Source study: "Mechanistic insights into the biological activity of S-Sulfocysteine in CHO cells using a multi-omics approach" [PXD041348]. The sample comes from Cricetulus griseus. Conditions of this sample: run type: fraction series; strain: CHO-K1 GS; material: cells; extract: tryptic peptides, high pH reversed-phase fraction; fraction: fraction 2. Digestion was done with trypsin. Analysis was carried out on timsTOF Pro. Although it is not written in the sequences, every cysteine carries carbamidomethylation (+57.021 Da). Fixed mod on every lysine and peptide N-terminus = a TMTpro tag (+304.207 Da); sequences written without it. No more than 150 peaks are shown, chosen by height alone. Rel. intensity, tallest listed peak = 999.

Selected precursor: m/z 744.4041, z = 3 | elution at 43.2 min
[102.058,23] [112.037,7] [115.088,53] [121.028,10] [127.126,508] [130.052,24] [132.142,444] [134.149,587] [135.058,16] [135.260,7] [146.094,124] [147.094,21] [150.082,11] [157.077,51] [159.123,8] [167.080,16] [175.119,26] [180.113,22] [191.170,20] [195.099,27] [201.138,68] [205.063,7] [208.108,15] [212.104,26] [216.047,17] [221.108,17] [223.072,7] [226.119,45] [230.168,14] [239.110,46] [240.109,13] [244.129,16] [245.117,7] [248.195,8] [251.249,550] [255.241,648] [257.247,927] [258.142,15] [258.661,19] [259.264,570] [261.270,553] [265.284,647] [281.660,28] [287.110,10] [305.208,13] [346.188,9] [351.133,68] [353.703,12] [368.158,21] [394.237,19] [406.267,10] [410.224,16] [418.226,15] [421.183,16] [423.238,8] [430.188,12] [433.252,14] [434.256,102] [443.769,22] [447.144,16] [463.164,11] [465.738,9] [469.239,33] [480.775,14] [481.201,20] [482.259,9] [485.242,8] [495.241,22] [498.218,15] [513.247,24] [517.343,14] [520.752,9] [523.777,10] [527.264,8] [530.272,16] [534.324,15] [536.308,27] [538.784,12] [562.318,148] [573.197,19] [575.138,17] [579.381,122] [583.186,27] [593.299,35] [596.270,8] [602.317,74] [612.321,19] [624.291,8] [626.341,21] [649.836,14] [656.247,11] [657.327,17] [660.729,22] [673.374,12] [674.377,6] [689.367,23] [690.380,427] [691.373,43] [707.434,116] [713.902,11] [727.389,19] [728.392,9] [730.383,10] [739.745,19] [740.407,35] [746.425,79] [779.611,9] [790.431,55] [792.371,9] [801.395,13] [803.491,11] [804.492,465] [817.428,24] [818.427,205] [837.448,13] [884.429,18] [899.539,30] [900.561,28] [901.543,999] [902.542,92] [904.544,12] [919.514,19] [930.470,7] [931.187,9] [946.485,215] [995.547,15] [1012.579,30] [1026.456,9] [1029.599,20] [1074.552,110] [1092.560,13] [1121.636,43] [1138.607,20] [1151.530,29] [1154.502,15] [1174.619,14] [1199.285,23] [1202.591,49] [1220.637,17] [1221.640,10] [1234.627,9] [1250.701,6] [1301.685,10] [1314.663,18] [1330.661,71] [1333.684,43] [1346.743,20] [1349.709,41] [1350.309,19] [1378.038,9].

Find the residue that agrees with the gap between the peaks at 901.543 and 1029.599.
Spacing 128.056 -> glutamine (Q), residue mass 128.059.

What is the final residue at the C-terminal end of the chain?
K (lysine).

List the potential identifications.
1. EQQQQQQQPPQQK (prob. 99%)

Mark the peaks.
127.126 -> reporter; 132.142 -> reporter; 134.149 -> reporter; 394.237 -> y4-NH3++; 406.267 -> a1+; 434.256 -> b1+; 534.324 -> a2+; 562.318 -> b2+; 579.381 -> y2+; 690.380 -> b3+; 707.434 -> y3+; 790.431 -> a4+; 801.395 -> b4-NH3+; 804.492 -> y4+; 818.427 -> b4+; 901.543 -> y5+; 902.542 -> y5+ isotope; 946.485 -> b5+; 1012.579 -> y6-NH3+; 1029.599 -> y6+; 1074.552 -> b6+; 1174.619 -> a7+; 1202.591 -> b7+; 1330.661 -> b8+

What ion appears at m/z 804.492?
That's y4+ at m/z 804.492, in other words the last 4 residues (PQQK), charge 1+.